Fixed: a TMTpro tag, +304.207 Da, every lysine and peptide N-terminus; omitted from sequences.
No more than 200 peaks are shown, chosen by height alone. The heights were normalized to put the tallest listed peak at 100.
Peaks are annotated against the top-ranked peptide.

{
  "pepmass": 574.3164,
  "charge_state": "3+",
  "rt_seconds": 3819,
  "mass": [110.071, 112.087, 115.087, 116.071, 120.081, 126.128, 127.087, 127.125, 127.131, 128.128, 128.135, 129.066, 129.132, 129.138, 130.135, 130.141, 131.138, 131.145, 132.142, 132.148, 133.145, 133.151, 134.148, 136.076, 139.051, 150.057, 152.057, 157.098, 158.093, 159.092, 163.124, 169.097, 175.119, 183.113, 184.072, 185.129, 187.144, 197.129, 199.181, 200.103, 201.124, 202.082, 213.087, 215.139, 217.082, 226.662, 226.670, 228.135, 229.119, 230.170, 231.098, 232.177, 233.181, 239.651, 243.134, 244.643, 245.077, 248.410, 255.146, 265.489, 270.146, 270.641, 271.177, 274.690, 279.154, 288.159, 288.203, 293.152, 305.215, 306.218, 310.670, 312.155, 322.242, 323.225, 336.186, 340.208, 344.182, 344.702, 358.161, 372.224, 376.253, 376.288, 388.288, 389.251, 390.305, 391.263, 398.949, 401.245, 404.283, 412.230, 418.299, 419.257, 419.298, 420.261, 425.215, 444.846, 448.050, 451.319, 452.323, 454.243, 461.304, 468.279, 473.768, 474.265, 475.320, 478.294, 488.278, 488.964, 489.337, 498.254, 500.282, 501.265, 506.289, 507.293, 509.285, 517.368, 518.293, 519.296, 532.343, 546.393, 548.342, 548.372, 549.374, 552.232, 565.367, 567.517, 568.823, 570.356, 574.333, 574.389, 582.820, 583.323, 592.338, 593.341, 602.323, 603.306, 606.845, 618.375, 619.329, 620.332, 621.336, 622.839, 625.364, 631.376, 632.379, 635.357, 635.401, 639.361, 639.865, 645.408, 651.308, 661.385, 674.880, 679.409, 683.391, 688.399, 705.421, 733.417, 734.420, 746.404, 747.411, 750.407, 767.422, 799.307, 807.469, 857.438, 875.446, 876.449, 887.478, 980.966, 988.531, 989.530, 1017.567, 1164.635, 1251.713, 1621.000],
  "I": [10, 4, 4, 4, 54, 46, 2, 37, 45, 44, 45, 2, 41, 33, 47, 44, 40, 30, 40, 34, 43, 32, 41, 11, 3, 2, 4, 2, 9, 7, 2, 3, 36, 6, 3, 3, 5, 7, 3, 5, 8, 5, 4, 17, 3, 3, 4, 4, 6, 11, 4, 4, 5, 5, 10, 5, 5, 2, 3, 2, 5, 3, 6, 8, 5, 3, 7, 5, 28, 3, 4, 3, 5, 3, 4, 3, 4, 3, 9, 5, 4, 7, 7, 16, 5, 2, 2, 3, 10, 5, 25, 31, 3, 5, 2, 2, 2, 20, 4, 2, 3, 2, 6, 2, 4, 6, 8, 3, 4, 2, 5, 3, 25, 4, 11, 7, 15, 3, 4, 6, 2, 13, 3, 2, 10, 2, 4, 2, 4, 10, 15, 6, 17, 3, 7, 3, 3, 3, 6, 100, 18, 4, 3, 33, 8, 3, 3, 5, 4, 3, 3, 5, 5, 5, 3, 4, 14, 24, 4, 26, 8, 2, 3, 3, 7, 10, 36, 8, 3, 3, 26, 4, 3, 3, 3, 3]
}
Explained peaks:
y1 175.12
y2 288.20
y3 389.25
y4 518.29
y5 631.38
y6 746.40
y7 875.45
y8 988.53
b1 419.26
b2 506.29
b3 620.33
b4 733.42
y1-NH3 158.09
y2-NH3 271.18
y3-NH3 372.22
y4-H2O 500.28
y4-NH3 501.27
y7-H2O 857.44
b2-H2O 488.28
b3-H2O 602.32
b3-NH3 603.31
a1 391.26
a2 478.29
a3 592.34
a4 705.42
int. SN-H2O 184.07
int. TL-CO 187.14
int. TL-H2O 197.13
int. DL-CO 201.12
int. SN 202.08
int. ET-H2O 213.09
int. TL 215.14
int. ED-CO 217.08
int. NI 228.14
int. DL 229.12
int. ET 231.10
int. LE 243.13
int. ED 245.08
int. LET 344.18
int. LED 358.16
immonium R-NH3 112.09
intact tag 305.22
reporter 126.13
reporter 127.13
reporter 127.13
reporter 128.13
reporter 128.14
reporter 129.13
reporter 129.14
reporter 130.14
reporter 130.14
reporter 131.14
reporter 131.15
reporter 132.14
reporter 132.15
reporter 133.15
reporter 133.15
reporter 134.15
intact tag isotope 306.22
b1 isotope 420.26
b2 isotope 507.29
y4 isotope 519.30
a3 isotope 593.34
b3 isotope 621.34
y5 isotope 632.38
b4 isotope 734.42
y6 isotope 747.41
y7 isotope 876.45
y8 isotope 989.53
Best match: NSNILEDLETLR
Certainty: 0.99
Not ruled out: n/a
Modifications: only the fixed ones
Formula: C67[13C]7H126N18[15N]2O26
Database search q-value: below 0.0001
Protein's organism: Homo sapiens
Order not shown by the fragments: none

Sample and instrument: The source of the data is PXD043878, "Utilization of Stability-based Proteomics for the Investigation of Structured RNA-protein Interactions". This one is from Homo sapiens. Conditions of this sample: strain: LNCaP; material: nuclear lysate. Enzyme used for proteolysis: trypsin. Note that the data were acquired on Orbitrap Exploris 480 with HCD fragmentation.